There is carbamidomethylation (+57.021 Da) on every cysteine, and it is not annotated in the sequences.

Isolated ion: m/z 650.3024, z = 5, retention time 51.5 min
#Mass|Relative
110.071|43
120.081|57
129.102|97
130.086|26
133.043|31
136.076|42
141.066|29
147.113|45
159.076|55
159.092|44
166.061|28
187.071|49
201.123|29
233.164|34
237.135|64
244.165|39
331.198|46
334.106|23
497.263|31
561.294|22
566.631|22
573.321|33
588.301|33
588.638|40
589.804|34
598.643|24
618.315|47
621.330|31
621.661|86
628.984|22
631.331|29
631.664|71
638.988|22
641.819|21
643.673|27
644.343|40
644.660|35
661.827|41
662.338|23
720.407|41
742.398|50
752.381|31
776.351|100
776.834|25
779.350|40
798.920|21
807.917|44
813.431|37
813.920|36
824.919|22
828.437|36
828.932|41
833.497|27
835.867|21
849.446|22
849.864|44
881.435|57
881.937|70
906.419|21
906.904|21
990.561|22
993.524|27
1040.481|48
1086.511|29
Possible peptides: {"KFTQCNVEEYHDFLNSGGGACLFNKPSK": "90%"}
PTMs: only the fixed ones | Formula: C142H211N39O45S2 | Theoretical neutral mass: 3246.4863 Da | Mass error: -3.3 ppm | Intensity explained: 33% | Protein: Disintegrin and metalloproteinase domain-containing protein 22 (Adam22, Q9R1V6) | Organism: Mus musculus | Neutral mass: 3246.476 Da | Stretches of unproven order: F2-N6, V7-F13, G19-A20, F23-K25, P26-S27
Identified fragments: 147.113: y1 +K, 331.198: y3 +PS, 720.407: y6 +FNK, 833.497: y7 +L, 993.524: y8 +C, 497.263: y8++, 561.294: y10++ +GA, 589.804: y11++ +G, 618.315: y12++ +G, 661.827: y13++ +S, 1040.481: y27+++, 779.350: b6, 849.864: b13++, 906.419: b14++ +L, 129.102: y1-H2O, 130.086: y1-NH3, 110.071: immonium H, 120.081: immonium F, 133.043: immonium C(cam), 136.076: immonium Y

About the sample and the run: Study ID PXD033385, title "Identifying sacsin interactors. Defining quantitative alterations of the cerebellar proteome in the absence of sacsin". The study's record names Homo sapiens and Mus musculus. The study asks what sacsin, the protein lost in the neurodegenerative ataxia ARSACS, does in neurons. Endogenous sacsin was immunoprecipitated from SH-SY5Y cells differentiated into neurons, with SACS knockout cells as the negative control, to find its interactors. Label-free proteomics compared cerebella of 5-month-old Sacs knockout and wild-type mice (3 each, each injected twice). Recorded for this sample: strain: C57BL/6; material: cerebellum; genotype: Sacs knockout; extract: whole tissue lysate (8 M urea); method: Orbitrap Exploris 480. Proteolysis was carried out with trypsin. MS/MS fragmentation: HCD.